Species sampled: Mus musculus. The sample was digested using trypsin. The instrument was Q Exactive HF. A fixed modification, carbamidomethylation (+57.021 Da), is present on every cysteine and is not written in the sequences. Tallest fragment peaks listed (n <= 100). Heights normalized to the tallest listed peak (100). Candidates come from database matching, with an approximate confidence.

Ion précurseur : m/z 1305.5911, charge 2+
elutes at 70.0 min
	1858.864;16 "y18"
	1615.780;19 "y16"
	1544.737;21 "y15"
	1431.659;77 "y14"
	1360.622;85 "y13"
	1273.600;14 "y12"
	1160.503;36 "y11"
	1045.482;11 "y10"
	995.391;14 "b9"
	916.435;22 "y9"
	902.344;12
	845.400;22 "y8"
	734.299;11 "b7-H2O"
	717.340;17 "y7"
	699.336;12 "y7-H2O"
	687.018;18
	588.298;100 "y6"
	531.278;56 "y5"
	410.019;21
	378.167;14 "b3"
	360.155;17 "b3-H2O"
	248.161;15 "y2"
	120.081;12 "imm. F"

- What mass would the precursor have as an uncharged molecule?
  Mass (neutral) 2609.168 Da, computed as (m/z − 1.00728) × 2.

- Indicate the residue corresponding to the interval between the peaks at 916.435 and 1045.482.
  It works out to 129.047, which fits glutamate (E) (residue mass 129.043).

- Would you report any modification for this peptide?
  No modification to report.

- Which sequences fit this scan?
  ETFASDTNEALASLDEAQEGPGETK
Probability: 99%
Next best: none close

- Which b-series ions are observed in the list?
  b3 and b9.

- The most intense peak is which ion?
  m/z 588.298 = y6; the last 6 residues (GPGETK), charge 1+.